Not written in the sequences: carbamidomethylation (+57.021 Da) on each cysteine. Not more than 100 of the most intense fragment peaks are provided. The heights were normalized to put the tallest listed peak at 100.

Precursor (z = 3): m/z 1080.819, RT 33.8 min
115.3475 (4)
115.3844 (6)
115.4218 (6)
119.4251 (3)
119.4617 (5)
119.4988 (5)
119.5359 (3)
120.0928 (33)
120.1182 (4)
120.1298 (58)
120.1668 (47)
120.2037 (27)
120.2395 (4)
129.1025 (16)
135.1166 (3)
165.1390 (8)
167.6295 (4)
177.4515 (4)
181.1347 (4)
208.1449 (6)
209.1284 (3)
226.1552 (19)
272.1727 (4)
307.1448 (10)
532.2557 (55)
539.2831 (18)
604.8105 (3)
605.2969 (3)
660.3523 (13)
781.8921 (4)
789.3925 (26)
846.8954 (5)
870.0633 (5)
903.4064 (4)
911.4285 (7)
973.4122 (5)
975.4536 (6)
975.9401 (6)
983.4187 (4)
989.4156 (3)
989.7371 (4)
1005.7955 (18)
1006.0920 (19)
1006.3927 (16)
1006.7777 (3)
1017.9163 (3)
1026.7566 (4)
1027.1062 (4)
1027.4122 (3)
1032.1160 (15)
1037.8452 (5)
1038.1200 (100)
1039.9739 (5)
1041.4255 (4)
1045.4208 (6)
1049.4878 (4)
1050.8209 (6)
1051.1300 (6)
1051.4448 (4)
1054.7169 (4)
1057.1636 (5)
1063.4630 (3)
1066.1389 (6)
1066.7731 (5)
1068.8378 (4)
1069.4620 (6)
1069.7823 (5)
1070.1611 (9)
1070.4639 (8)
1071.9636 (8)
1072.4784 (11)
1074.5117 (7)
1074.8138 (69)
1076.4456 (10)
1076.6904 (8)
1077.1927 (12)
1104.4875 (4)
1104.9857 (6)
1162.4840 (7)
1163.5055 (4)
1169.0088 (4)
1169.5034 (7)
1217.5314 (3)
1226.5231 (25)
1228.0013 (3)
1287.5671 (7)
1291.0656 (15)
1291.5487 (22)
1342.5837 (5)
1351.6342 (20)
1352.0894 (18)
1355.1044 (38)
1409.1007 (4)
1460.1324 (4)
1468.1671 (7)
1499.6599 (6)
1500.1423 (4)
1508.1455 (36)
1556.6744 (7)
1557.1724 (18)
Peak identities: 307.14 [y2], 532.26 [y4], 660.35 [y5], 789.39 [y6], 1291.55 [y10], 1409.10 [y22++], 973.41 [y23+++], 1508.15 [y24++], 1556.67 [y25++], 1038.12 [y25+++], 226.16 [b2], 539.28 [b5], 604.81 [b10++], 781.89 [b13++], 975.45 [b16++], 1039.97 [b17++], 1104.49 [b18++], 1169.01 [b19++], 1226.52 [b20++], 1291.07 [b21++], 1355.10 [b22++], 129.10 [y1-H2O], 1342.58 [y21-H2O++], 208.14 [b2-H2O], 209.13 [b2-NH3], 1217.53 [b20-H2O++], 1074.81 [p-H2O+++], 1104.99 [b18++ isotope], 1169.50 [b19++ isotope], 1557.17 [y25++ isotope]
Match: KPPTDEQQQRPQEEEEEEEDEKPQCK, near certain, 99%
Modifications: only the fixed ones
Chemical formula: C131H206N38O56S
Calculated monoisotopic mass: 3239.4161 Da
Share of listed intensity explained: 49%
Bond coverage: 15 of 25
Neutral mass: 3239.435 Da
Specificity: one end was not made by the enzyme

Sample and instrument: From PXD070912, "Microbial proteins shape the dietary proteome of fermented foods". Experimental condition: material: tempeh; extract: SDS lysate, S-Trap tryptic peptides. Digest: trypsin. Instrument: Orbitrap Exploris 480 (fragmentation by HCD).